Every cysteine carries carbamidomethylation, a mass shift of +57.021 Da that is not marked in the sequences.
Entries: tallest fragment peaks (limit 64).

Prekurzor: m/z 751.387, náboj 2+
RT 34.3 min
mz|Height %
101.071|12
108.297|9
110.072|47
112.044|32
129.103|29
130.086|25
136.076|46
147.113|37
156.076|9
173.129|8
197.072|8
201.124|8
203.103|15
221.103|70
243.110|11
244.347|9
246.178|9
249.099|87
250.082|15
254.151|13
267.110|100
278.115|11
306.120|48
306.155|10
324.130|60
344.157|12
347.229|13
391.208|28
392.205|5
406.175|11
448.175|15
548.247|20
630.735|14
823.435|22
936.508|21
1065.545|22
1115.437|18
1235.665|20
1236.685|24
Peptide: EHGIELAYNQTVK
Est. probability: 0.99
Other possibilities: nothing close
PTMs: none
Chemical formula: C66H104N18O22
Calculated monoisotopic mass: 1500.7573 Da
Explained intensity: 70%
Bonds covered: 8 of 12
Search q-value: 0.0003
Annotation: 101.071 immonium Q, 110.072 immonium H, 129.103 y1-H2O+, 130.086 y1-NH3+, 136.076 immonium Y, 147.113 y1+, 173.129 int. TV-CO, 201.124 int. TV, 243.110 int. NQ, 246.178 y2+, 249.099 b2-H2O+, 267.110 b2+, 278.115 int. YN, 306.120 b3-H2O+, 324.130 b3+, 344.157 int. NQT, 347.229 y3+, 406.175 int. YNQ, 548.247 b5-H2O+, 823.435 y7+, 936.508 y8+, 1065.545 y9+, 1235.665 y11+

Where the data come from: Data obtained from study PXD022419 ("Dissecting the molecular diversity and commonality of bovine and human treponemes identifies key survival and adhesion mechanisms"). Experimental condition: organism: Treponema pedis; material: cell pellet. Proteins were cut into peptides with trypsin. Which instrument? Q Exactive.